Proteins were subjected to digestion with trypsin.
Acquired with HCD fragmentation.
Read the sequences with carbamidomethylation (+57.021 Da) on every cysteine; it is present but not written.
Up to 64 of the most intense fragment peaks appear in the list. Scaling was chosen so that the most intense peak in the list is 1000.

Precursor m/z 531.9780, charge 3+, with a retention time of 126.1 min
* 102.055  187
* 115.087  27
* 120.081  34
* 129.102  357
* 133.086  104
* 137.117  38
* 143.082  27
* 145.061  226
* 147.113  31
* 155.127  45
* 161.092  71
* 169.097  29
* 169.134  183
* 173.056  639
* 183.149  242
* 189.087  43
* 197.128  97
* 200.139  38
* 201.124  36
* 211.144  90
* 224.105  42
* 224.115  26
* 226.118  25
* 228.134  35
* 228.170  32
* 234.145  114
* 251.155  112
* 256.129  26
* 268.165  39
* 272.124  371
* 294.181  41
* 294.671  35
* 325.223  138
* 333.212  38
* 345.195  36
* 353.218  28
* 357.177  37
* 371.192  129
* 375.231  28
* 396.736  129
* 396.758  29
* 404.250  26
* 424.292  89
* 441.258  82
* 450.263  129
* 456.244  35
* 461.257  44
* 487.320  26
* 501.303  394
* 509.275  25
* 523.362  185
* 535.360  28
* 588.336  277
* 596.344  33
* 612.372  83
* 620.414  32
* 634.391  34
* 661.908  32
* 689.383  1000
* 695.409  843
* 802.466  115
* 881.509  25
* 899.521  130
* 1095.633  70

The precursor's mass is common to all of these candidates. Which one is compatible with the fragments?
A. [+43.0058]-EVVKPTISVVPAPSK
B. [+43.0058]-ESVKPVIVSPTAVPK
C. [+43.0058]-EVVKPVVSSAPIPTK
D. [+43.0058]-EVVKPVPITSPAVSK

D fits best. Matched b and y fragment ions: 9 for A, 3 for B, 13 for C and 22 for D.

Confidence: 0.99
Labelled peaks: 102.055 imm. E | 129.102 y1-H2O | 145.061 a1 | 147.113 y1 | 161.092 internal TS-CO | 169.097 internal PA | 169.134 internal PV-CO | 173.056 b1 | 183.149 internal PI-CO | 189.087 internal TS | 197.128 internal PV | 211.144 internal PI | 228.170 internal VK | 234.145 y2 | 251.155 y5^2 | 256.129 internal SPA | 268.165 internal PAV | 272.124 b2 | 294.181 internal PVP | 294.671 y6^2 | 325.223 internal VKP | 333.212 y3 | 345.195 y7^2 | 357.177 internal TSPA | 371.192 b3 | 396.736 b7^2 | 404.250 y4 | 424.292 internal VVKP | 441.258 y9-H2O^2 | 450.263 y9^2 | 501.303 y5 | 588.336 y6 | 596.344 b5 | 612.372 y12^2 | 661.908 y13^2 | 689.383 y7 | 695.409 b6 | 802.466 y8 | 881.509 y9-H2O | 899.521 y9 | 1095.633 y11